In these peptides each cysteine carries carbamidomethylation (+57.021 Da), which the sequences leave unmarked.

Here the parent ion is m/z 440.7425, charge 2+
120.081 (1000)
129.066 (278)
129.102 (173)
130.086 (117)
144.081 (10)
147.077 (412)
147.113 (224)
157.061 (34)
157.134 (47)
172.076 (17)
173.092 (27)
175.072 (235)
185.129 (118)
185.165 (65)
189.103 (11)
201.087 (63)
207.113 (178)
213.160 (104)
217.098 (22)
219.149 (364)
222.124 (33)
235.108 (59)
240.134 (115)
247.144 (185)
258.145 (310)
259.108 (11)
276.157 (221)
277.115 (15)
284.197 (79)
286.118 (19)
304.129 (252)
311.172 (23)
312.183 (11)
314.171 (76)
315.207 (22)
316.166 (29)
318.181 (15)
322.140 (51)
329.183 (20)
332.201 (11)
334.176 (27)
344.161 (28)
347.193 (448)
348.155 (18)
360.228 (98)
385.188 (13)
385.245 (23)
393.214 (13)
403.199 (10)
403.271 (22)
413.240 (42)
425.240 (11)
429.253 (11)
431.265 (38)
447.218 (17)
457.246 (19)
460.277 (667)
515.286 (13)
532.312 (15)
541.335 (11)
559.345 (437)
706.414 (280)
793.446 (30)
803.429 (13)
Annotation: 120.081: F immonium, 129.102: y(1)-H2O, 130.086: y(1)-NH3, 147.077: a(2), 147.113: y(1), 157.061: b(2)-H2O, 157.134: int(LA-CO), 173.092: int(AE-CO), 175.072: b(2), 185.129: int(LA), 185.165: int(VL-CO), 201.087: int(AE), 207.113: int(SF-CO), 213.160: int(VL), 217.098: int(SF-H2O), 219.149: int(FV-CO), 235.108: int(SF), 247.144: int(FV), 258.145: y(2)-H2O, 276.157: y(2), 284.197: int(VLA), 304.129: b(3)-H2O, 314.171: int(LAE), 316.166: int(SFV-H2O), 322.140: b(3), 329.183: y(3)-H2O, 334.176: int(SFV), 347.193: y(3), 360.228: int(FVL), 403.199: b(4)-H2O, 413.240: int(VLAE), 431.265: int(FVLA), 460.277: y(4), 541.335: y(5)-H2O, 559.345: y(5), 706.414: y(6), 793.446: y(7)
Top candidate: SSFVLAEK
Conf.: 0.99
PTMs: none
Error: +0.3 ppm
Cleavages seen: 7 of 7
From protein: Fatty acid synthase (FASN, P49327)
Stretches of unproven order: none

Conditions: Sample species: Homo sapiens. The spectra were recorded with HCD fragmentation.